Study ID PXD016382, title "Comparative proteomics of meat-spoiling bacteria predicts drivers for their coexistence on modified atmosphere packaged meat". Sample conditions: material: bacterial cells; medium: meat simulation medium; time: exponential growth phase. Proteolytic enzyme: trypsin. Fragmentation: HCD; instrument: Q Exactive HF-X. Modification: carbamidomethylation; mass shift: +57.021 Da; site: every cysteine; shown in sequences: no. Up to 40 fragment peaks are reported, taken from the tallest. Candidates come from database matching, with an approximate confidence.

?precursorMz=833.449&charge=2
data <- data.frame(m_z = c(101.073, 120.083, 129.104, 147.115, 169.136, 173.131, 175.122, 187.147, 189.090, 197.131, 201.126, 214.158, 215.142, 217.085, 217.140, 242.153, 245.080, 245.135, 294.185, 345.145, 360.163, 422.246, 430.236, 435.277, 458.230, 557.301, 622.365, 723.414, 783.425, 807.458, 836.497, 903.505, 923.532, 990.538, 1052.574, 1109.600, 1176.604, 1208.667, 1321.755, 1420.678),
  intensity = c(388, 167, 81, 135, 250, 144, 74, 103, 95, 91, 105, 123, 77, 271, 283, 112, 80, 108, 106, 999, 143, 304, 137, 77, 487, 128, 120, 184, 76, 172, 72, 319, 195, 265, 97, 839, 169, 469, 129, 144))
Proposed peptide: SEQIVGESITSIFQK
Confidence: 98%
Mods: none | Formula: C73H120N18O26 | Backbone bonds with an ion: 11 of 14 | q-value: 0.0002 | Protein: Ribonuclease J (rnj, A0AAW9K8Y8) | Protein's organism: Carnobacterium maltaromaticum | Neutral mass: 1664.883 Da | Stretches of unproven order: S1-E2, S11-I12, F13-Q14
Explained peaks: [(101.073, "Imm-Q"), (120.083, "Imm-F"), (129.104, "y1-H2O"), (147.115, "y1"), (173.131, "internal SI-CO"), (187.147, "internal IT-CO"), (189.090, "a2"), (197.131, "internal IT-H2O"), (201.126, "internal SI"), (214.158, "internal QI-CO"), (215.142, "internal IT"), (217.085, "b2"), (242.153, "internal QI"), (345.145, "b3"), (422.246, "y3"), (430.236, "a4"), (458.230, "b4"), (557.301, "b5"), (622.365, "y5"), (723.414, "y6"), (836.497, "y7"), (923.532, "y8"), (1052.574, "y9"), (1109.600, "y10"), (1208.667, "y11"), (1321.755, "y12")]
Apparently also in the isolation window: LMDEGESPEEILFR (2+), giving y1 175.122, b2 245.135, b3 360.163, y3 435.277, y7 903.505, y8 990.538, y10 1176.604, y12 1420.678